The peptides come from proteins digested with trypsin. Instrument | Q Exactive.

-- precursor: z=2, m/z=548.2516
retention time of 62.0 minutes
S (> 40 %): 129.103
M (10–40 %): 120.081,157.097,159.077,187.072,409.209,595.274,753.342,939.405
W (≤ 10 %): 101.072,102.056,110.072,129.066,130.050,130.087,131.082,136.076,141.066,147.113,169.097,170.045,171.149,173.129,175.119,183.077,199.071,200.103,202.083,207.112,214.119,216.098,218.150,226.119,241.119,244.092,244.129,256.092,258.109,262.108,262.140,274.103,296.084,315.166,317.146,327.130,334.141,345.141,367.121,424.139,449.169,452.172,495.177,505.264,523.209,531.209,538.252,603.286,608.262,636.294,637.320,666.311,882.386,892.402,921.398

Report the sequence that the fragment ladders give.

The precursor sits at m/z 548.2516 with charge 2+, so the neutral mass is 1094.489 Da.

y series, read from the C-terminus, beginning at water plus a proton (19.018):
y1 147.113: +128.095 = K
y2 262.140: +115.027 = D
y3 409.209: +147.069 = F
y4 538.252: +129.043 = E
y5 595.274: +57.022 = G
y6 666.311: +71.037 = A
y7 753.342: +87.031 = S
y8 882.386: +129.044 = E
y9 939.405: +57.019 = G
Spacing between the final y ion and MH+: 156.09 = tentatively R, or G + V, order unknown

The b series is read from the N-terminus and starts from a proton (1.007):
b 157.097: +156.090 = tentatively R, or G + V, order unknown
b 214.119: +57.022 = G

These steps get as far as [156.090]GESAGEFDK, leaving the gaps open.

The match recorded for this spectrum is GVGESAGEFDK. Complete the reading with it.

The gap of 156.090 is GV, calculated 156.090.
Calculated mass 1094.488 Da; observed 1094.489 Da.

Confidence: very strong
Peak assignments: 101.07: internal AG-CO; 102.06: imm. E; 120.08: imm. F; 129.07: internal AG; 129.10: a2; 130.09: y1-NH3; 131.08: internal SA-CO; 141.07: internal SA-H2O; 147.11: y1; 157.10: b2; 159.08: internal SA; 187.07: internal GE; 214.12: b3; 216.10: internal SAG; 244.13: y2-H2O; 256.09: internal GES-H2O; 258.11: internal AGE; 262.14: y2; 274.10: internal GES; 334.14: internal GEF; 345.14: internal GESA; 409.21: y3; 449.17: internal GEFD; 538.25: y4; 595.27: y5; 666.31: y6; 753.34: y7; 882.39: y8; 921.40: y9-H2O; 939.41: y9